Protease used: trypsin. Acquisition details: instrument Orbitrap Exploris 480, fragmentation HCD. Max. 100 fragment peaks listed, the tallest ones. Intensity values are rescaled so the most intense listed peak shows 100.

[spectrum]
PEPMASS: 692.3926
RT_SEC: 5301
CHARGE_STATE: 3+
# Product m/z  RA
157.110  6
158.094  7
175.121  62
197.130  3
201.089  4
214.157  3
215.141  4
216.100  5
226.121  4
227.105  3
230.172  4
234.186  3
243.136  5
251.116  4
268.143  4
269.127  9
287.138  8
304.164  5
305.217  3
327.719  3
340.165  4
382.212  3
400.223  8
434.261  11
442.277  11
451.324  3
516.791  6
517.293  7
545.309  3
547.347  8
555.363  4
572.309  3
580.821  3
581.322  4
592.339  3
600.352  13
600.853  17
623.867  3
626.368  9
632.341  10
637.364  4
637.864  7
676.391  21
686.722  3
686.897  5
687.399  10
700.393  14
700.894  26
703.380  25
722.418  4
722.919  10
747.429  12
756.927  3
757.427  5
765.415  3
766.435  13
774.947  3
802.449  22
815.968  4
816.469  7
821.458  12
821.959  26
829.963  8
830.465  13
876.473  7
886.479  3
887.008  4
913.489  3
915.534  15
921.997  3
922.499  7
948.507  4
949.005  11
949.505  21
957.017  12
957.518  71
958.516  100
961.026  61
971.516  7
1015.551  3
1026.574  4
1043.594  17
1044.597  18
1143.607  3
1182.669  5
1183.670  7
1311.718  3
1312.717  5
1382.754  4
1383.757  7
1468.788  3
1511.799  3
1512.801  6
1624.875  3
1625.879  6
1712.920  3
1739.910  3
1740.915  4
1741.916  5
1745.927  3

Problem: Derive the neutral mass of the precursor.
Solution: 2074.156 Da, calculated as (m/z − 1.00728) × 3.

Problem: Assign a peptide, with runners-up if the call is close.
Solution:
1. [+304.2071]-ELEAERQIVASQLER | firm, 99%

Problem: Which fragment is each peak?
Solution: 175.121 y1 | 304.164 y2 | 545.309 y4 | 632.341 y5 | 703.380 y6 | 802.449 y7 | 915.534 y8 | 1043.594 y9 | 600.352 y10^2 | 700.393 y12^2 | 821.458 y14^2 | 434.261 b1 | 547.347 b2 | 676.391 b3 | 747.429 b4 | 876.473 b5 | 516.791 b6^2 | 580.821 b7^2 | 637.364 b8^2 | 686.897 b9^2 | 722.418 b10^2 | 829.963 b12^2 | 157.110 y1-H2O | 158.094 y1-NH3 | 287.138 y2-NH3 | 400.223 y3-NH3 | 1026.574 y9-NH3 | 1182.669 y10-NH3 | 1311.718 y11-NH3 | 1382.754 y12-NH3 | 1511.799 y13-NH3 | 1624.875 y14-NH3 | 1015.551 b6-NH3 | 1143.607 b7-NH3 | 572.309 b7-NH3^2 | 756.927 b11-H2O^2 | 757.427 b11-NH3^2 | 686.722 precursor-NH3^3 | 305.217 intact tag | 517.293 b6^2 13C | 581.322 b7^2 13C | 600.853 y10^2 13C | 830.465 b12^2 13C | 1044.597 y9 13C

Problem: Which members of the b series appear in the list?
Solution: b1, b2, b3, b4, b5, b6, b7, b8, b9, b10 and b12.

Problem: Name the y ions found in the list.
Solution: y1, y2, y4, y5, y6, y7, y8, y9, y10, y12 and y14.